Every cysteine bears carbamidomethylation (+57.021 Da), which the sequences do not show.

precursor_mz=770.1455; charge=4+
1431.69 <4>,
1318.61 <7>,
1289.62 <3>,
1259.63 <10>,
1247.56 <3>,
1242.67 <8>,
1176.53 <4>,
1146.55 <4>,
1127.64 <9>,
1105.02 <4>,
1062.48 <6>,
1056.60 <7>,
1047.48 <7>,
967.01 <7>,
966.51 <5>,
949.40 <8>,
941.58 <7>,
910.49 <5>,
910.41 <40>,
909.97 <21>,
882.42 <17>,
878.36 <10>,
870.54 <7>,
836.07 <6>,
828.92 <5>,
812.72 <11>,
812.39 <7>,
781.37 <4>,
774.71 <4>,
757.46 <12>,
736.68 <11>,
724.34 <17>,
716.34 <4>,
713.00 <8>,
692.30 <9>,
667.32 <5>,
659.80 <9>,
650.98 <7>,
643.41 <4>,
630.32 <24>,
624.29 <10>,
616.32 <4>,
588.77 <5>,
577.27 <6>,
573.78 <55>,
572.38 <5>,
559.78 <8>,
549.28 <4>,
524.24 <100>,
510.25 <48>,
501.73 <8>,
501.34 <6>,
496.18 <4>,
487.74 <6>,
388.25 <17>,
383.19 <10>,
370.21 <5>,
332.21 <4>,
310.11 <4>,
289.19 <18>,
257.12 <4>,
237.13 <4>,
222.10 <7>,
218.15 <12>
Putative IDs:
1. RFEAYGWHVIPAVDGHDADAINAAIVAAK 99%
Modifications: none
Formula: C140H209N39O40
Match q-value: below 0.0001
Observed mass: 3076.553 Da
Order not fixed by the main ion series: R1-Y5, W7-H8, P11-H16, A28-K29
Peak assignments:
ion	m/z
y2	218.15
int(HV)	237.13
int(NAA)	257.12
y3	289.19
int(DGH)	310.11
int(AINA)	370.21
int(PAVD)	383.19
y4	388.25
y5	501.34
b8^2+	524.24
y6	572.38
b9^2+	573.78
int(PAVDGH)	577.27
b10^2+	630.32
y7	643.41
b17^3+	650.98
b5	667.32
b19^3+	713.00
b6	724.34
b20^3+	736.68
y8	757.46
b22^3+	812.39
b22^3+ iso1	812.72
b23^3+	836.07
y9	870.54
y19^2+	909.97
y10	941.58
y20^2+	966.51
y20^2+ iso1	967.01
b8	1047.48
y11	1056.60
y12	1127.64
b9	1146.55
y13	1242.67
b10	1259.63

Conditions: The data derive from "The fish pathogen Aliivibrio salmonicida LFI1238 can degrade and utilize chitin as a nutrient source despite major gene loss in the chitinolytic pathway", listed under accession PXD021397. Source species: Aliivibrio salmonicida LFI1238. Sample conditions: strain: LFI1238; medium: minimal medium with 1% beta-chitin as sole carbon source; time: mid-exponential phase. Cleavage enzyme: trypsin. The measurements used Q Exactive as the mass spectrometer and HCD for fragmentation.